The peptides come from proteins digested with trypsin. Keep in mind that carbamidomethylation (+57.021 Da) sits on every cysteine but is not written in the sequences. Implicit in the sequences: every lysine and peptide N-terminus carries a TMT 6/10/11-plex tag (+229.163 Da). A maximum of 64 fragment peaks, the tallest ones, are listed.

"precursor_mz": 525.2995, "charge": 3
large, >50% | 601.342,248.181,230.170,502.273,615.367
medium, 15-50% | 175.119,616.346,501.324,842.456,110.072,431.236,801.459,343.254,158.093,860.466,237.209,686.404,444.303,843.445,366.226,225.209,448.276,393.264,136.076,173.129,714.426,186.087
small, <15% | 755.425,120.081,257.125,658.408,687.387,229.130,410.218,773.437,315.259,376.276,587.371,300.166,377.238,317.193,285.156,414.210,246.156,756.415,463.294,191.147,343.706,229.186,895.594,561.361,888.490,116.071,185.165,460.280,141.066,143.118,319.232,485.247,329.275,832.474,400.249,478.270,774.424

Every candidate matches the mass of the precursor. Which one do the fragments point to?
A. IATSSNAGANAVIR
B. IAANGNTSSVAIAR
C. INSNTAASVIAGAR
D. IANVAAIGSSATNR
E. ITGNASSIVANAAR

Answer: E
Compare the matched b and y ions: 2 for A, 3 for B, 3 for C, 2 for D and 16 for E.

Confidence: 0.99
Annotated peaks:
| m/z | ion |
|---|---|
| 158.093 | y1-NH3 |
| 175.119 | y1 |
| 186.087 | int(NA) |
| 229.130 | y2-NH3 |
| 230.170 | intact tag |
| 246.156 | y2 |
| 257.125 | int(ANA) |
| 285.156 | int(VAN) |
| 300.166 | y3-NH3 |
| 315.259 | a1 |
| 317.193 | y3 |
| 343.254 | b1 |
| 414.210 | y4-NH3 |
| 431.236 | y4 |
| 444.303 | b2 |
| 485.247 | y5-NH3 |
| 501.324 | b3 |
| 502.273 | y5 |
| 587.371 | a4 |
| 601.342 | y6 |
| 615.367 | b4 |
| 658.408 | a5 |
| 686.404 | b5 |
| 714.426 | y7 |
| 755.425 | b6-H2O |
| 756.415 | b6-NH3 |
| 773.437 | b6 |
| 801.459 | y8 |
| 832.474 | a7 |
| 842.456 | b7-H2O |
| 843.445 | b7-NH3 |
| 860.466 | b7 |
| 888.490 | y9 |